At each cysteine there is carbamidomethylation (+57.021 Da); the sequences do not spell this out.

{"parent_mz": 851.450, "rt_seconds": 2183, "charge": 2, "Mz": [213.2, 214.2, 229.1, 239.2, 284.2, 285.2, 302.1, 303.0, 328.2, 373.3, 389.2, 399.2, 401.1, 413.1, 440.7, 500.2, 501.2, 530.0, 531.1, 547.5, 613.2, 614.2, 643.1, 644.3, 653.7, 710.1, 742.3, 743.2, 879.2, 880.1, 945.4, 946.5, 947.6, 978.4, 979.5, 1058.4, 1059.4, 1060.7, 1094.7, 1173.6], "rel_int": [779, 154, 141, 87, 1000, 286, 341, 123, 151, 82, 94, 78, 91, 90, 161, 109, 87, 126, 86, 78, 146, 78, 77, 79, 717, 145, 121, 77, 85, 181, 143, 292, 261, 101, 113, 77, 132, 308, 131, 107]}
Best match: VLALPDDVHELSTHR
Confidence: confident
Not ruled out: nothing close
Modifications: none
Chemical formula: C74H120N22O24
Cleavages seen: 10 of 14
Neutral mass: 1700.885 Da
Fragment ions: 213.2: b_2; 284.2: b_3; 413.1: y_3; 500.2: y_4; 547.5: y_9^2+; 613.2: y_5; 614.2: y_5 isotope; 644.3: y_11-18^2+; 653.7: y_11^2+; 710.1: y_12^2+; 742.3: y_6; 879.2: y_7; 978.4: y_8

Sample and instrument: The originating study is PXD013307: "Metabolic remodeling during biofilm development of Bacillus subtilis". The sample was obtained from Bacillus subtilis subsp. subtilis NCIB 3610 = ATCC 6051 = DSM 10. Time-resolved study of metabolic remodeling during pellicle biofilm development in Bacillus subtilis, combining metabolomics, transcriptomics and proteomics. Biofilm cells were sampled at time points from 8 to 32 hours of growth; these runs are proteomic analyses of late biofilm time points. Enzyme: trypsin. Frag. method: HCD. MS2 resolution: low (0.5 m/z tolerance).